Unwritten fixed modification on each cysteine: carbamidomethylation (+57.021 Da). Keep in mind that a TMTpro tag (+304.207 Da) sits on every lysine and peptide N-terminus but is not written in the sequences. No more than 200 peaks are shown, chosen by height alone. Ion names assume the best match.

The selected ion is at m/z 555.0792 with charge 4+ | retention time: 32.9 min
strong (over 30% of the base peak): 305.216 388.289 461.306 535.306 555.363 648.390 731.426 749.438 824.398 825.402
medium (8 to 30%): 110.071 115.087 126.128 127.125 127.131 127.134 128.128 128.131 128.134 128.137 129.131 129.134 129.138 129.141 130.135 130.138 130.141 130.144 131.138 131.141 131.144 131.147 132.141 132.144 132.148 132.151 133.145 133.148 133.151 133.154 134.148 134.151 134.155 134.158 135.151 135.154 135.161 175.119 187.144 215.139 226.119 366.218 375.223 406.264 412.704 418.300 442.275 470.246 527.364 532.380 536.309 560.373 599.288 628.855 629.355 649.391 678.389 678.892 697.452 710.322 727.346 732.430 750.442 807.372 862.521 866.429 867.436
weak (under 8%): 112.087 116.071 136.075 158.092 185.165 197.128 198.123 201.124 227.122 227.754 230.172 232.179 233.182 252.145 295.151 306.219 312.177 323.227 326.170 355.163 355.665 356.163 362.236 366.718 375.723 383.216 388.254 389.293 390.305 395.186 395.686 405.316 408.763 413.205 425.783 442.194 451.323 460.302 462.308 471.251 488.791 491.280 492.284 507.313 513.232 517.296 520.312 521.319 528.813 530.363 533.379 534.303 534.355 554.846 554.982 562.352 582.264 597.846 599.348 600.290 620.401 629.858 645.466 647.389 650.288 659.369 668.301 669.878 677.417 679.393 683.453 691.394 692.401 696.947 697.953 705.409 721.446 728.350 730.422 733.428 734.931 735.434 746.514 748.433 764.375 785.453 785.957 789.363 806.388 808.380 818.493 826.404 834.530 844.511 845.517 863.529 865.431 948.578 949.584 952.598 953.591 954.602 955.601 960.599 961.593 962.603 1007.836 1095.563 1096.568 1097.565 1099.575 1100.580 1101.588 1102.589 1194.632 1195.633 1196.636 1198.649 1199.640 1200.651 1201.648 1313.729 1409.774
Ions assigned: 110.071: imm(H), 112.087: imm(R-NH3), 126.128: tag reporter, 127.125: tag reporter, 127.131: tag reporter, 127.134: tag reporter, 128.128: tag reporter, 128.131: tag reporter, 128.134: tag reporter, 128.137: tag reporter, 129.131: tag reporter, 129.134: tag reporter, 129.138: tag reporter, 129.141: tag reporter, 130.135: tag reporter, 130.138: tag reporter, 130.141: tag reporter, 130.144: tag reporter, 131.138: tag reporter, 131.141: tag reporter, 131.144: tag reporter, 131.147: tag reporter, 132.141: tag reporter, 132.144: tag reporter, 132.148: tag reporter, 132.151: tag reporter, 133.145: tag reporter, 133.148: tag reporter, 133.151: tag reporter, 133.154: tag reporter, 134.148: tag reporter, 134.151: tag reporter, 134.155: tag reporter, 134.158: tag reporter, 135.151: tag reporter, 135.154: tag reporter, 135.161: tag reporter, 158.092: y1-NH3, 175.119: y1, 187.144: int IT-CO, 197.128: int IT-H2O, 198.123: int PQ-CO, 215.139: int IT, 226.119: int PQ, 227.122: int PQ isotope, 295.151: y2-NH3, 305.216: intact tag, 306.219: intact tag isotope, 312.177: y2, 355.163: int PQE, 355.665: y6-NH3^2, 356.163: y6-NH3^2 isotope, 383.216: y3, 406.264: b1, 412.704: y7^2, 413.205: y7^2 isotope, 442.194: int PQES, 470.246: y4, 471.251: y4 isotope, 507.313: a2, 513.232: int PQESA, 517.296: b2-H2O, 530.363: int KP, 532.380: int VK, 533.379: int VK isotope, 535.306: b2, 536.309: b2 isotope, 582.264: y5-NH3, 599.288: y5, 600.290: y5 isotope, 620.401: a3, 628.855: y8^2, 629.355: y8^2 isotope, 629.858: y8^2 2nd isotope, 645.466: int IVK, 648.390: b3, 649.391: b3 isotope, 650.288: int PQESAH, 669.878: y9-NH3^2, 678.389: y9^2, 678.892: y9^2 isotope, 679.393: y9^2 2nd isotope, 697.452: b7^2, 697.953: b7^2 isotope, 710.322: y6-NH3, 721.446: a4, 727.346: y6, 728.350: y6 isotope, 731.426: b4-H2O, 732.430: b4-H2O isotope, 733.428: b4-H2O 2nd isotope, 734.931: y10^2, 735.434: y10^2 isotope, 746.514: int TIVK, 749.438: b4, 750.442: b4 isotope, 785.453: y11^2, 785.957: y11^2 isotope, 806.388: y7-H2O, 807.372: y7-NH3, 808.380: y7-NH3 isotope, 824.398: y7, 825.402: y7 isotope, 826.404: y7 2nd isotope, 834.530: a5, 844.511: b5-H2O, 845.517: b5-H2O isotope, 862.521: b5, 863.529: b5 isotope, 961.593: b6, 962.603: b6 isotope
Proposed peptides:
* TEITIVKPQESAHR	confident, 99%
Elemental formula: C85[13C]14H167N23[15N]4O29
Mass error: +4.6 ppm
Backbone bonds with an ion: 13 of 13
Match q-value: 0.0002
Source protein: Septin-9 (SEPTIN9, Q9UHD8)
Position in protein: 150-163
Species: Homo sapiens
Measured neutral mass: 2216.288 Da

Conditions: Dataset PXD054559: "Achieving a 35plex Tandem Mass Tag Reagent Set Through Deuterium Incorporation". The origin of the sample is Homo sapiens. Sample details: material: cells. Protease for the digest: trypsin. For these spectra the fragmentation method was HCD.